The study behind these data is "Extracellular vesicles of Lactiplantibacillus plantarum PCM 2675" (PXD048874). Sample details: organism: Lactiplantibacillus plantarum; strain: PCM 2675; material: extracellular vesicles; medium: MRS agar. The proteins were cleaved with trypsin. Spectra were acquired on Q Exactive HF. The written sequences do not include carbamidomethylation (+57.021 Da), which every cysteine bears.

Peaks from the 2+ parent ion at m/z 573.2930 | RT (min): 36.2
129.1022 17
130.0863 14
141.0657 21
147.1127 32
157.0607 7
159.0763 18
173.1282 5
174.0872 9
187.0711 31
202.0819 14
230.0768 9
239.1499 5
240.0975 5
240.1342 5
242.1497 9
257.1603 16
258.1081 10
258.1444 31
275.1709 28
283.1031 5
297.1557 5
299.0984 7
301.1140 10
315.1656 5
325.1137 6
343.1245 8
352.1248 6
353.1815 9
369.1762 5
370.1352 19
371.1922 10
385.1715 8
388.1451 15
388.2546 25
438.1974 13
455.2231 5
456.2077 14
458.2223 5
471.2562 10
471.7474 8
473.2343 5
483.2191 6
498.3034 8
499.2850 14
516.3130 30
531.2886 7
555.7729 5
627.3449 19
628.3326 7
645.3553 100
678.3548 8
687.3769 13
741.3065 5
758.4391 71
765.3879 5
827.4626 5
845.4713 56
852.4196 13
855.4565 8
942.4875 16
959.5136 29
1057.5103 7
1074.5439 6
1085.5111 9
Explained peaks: 147.11 y1 +K, 275.17 y2 +Q, 388.25 y3 +I, 516.31 y4 +Q, 645.36 y5 +E, 758.44 y6 +L, 845.47 y7 +S, 959.51 y8 +N, 1074.54 y9 +D, 187.07 b2 +AD, 301.11 b3 +N, 388.15 b4 +S, 129.10 y1-H2O, 130.09 y1-NH3, 257.16 y2-H2O, 258.14 y2-NH3, 498.30 y4-H2O, 499.29 y4-NH3, 627.34 y5-H2O, 628.33 y5-NH3, 827.46 y7-H2O, 942.49 y8-NH3, 471.26 y8-H2O²⁺, 471.75 y8-NH3²⁺, 1057.51 y9-NH3, 283.10 b3-H2O, 370.14 b4-H2O, 483.22 b5-H2O, 741.31 b7-NH3, 159.08 a2, 174.09 int(NS-CO), 202.08 int(NS), 230.08 int(DN), 240.10 int(EQ-H2O), 242.15 int(QI), 258.11 int(EQ), 297.16 int(NSL-H2O), 315.17 int(NSL), 353.18 int(LEQ-H2O), 371.19 int(LEQ), 458.22 int(SLEQ)
Suggested sequence: ADNSLEQIQK - 0.99
Modifications: none | Chemical formula: C47H80N14O19 | Theoretical neutral mass: 1144.5724 Da | Share of listed intensity explained: 80% | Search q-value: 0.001 | Residues the ladder does not order: none